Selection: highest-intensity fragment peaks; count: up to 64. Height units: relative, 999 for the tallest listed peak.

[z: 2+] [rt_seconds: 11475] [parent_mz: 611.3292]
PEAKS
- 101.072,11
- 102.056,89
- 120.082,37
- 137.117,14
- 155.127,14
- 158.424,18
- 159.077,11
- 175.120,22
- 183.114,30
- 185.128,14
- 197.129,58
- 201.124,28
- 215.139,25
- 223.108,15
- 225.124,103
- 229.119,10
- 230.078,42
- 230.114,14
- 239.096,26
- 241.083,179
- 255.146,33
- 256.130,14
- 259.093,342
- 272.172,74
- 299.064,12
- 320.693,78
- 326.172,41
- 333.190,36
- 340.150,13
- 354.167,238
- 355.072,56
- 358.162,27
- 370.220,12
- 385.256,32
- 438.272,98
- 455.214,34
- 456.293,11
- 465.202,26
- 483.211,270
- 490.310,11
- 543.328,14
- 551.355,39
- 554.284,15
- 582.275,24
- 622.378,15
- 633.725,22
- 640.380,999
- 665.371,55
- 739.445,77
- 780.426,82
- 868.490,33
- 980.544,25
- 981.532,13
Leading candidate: [-17.0265]-QLEEVPSALPR
Reliability: 0.99
Formula: C54H88N14O18
Calculated monoisotopic mass: 1220.6401 Da
Mass error: +3.1 ppm
Matched intensity: 80%
From protein: Prolargin (PRELP, P51888)
Position in protein: 161-171
Species: Homo sapiens
Neutral mass: 1220.644 Da
Residues the ladder does not order: Q1-L2
Identified fragments: 101.072 (Q immonium), 102.056 (E immonium), 159.077 (internal-SA), 175.120 (y1), 185.128 (internal-AL), 197.129 (a2), 201.124 (internal-EV-CO), 225.124 (b2), 229.119 (internal-EV), 241.083 (internal-EE-H2O), 255.146 (y2-NH3), 256.130 (internal-PSA), 259.093 (internal-EE), 272.172 (y2), 320.693 (y6 2+), 326.172 (a3), 340.150 (internal-EEV-H2O), 354.167 (b3), 358.162 (internal-EEV), 385.256 (y3), 455.214 (a4), 456.293 (y4), 465.202 (b4-H2O), 483.211 (b4), 543.328 (y5), 554.284 (a5), 582.275 (b5), 640.380 (y6), 739.445 (y7), 868.490 (y8)

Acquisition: Organism: Homo sapiens. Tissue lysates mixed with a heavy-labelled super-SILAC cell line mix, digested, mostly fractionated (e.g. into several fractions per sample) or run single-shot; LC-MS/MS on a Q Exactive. The fragments were produced by HCD.